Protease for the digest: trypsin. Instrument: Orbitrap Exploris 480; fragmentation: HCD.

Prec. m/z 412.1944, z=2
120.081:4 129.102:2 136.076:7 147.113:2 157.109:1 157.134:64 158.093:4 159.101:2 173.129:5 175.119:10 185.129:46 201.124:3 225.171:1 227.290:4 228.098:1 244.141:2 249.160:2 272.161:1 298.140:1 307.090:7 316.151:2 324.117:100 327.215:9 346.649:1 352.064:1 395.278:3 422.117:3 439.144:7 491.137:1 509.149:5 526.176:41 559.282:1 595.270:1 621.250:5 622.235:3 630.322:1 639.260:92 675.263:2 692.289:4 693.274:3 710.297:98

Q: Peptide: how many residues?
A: It contains 7 residues.

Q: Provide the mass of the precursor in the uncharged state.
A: Result 822.374 Da; calc: (m/z − 1.00728) × 2.

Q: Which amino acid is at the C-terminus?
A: Arginine, i.e. R.

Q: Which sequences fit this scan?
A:
- IALSDC[Methylthio]R (prob. 99%)

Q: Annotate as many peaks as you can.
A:
* 175.12 = y1
* 324.12 = y2
* 439.14 = y3
* 526.18 = y4
* 639.26 = y5
* 710.30 = y6
* 185.13 = b2
* 157.11 = y1-H2O
* 158.09 = y1-NH3
* 307.09 = y2-NH3
* 422.12 = y3-NH3
* 509.15 = y4-NH3
* 621.25 = y5-H2O
* 622.24 = y5-NH3
* 692.29 = y6-H2O
* 693.27 = y6-NH3
* 346.65 = y6-H2O++
* 157.13 = a2
* 173.13 = int LS-CO
* 201.12 = int LS
* 272.16 = int ALS
* 298.14 = int LSD-H2O
* 316.15 = int LSD
* 352.06 = int SDC[Methylthio]